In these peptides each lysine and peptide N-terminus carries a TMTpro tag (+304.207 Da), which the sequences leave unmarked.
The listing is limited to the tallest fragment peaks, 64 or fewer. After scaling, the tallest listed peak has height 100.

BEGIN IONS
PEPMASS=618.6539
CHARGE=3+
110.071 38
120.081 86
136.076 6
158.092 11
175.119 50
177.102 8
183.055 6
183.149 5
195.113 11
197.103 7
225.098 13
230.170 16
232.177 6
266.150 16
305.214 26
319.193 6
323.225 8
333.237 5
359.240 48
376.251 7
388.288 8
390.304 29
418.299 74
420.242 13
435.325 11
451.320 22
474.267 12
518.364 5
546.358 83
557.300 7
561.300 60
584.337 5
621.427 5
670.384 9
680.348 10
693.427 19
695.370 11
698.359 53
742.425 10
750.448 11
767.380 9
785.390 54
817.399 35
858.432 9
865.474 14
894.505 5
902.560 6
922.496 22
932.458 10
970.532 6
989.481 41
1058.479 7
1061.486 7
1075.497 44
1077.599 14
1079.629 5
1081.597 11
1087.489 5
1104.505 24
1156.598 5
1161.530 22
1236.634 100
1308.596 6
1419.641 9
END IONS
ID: IQFGN[Deamidated]GFSHSDALR, 0.99
Error: +0.3 ppm
Backbone bonds with an ion: 12 of 13
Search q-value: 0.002
Protein match: Calcitonin gene-related peptide type 1 receptor (Calcrl, Q9R1W5)
Residues: 403-416
Organism: Mus musculus
Order not shown by the fragments: A12-L13
Peak labels:
175.119,y1
359.240,y3
474.267,y4
561.300,y5
698.359,y6
785.390,y7
932.458,y8
989.481,y9
1104.505,y10
1161.530,y11
1308.596,y12
418.299,b1
546.358,b2
693.427,b3
750.448,b4
865.474,b5
922.496,b6
1156.598,b8
158.092,y1-NH3
680.348,y6-H2O
767.380,y7-H2O
1087.489,y10-NH3
1419.641,y13-NH3
390.304,a1
518.364,a2
894.505,a6
197.103,internal-SH-CO
225.098,internal-SH
110.071,Imm-H
120.081,Imm-F
305.214,intact tag

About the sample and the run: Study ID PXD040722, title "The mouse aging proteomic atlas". Material from Mus musculus was analysed. Sample conditions: strain: C57BL/6J; genotype: wild type; mixed in run: ages 6, 15, 24 and 30 months. The proteins underwent trypsin digestion. MS/MS acquired on Orbitrap Fusion Lumos.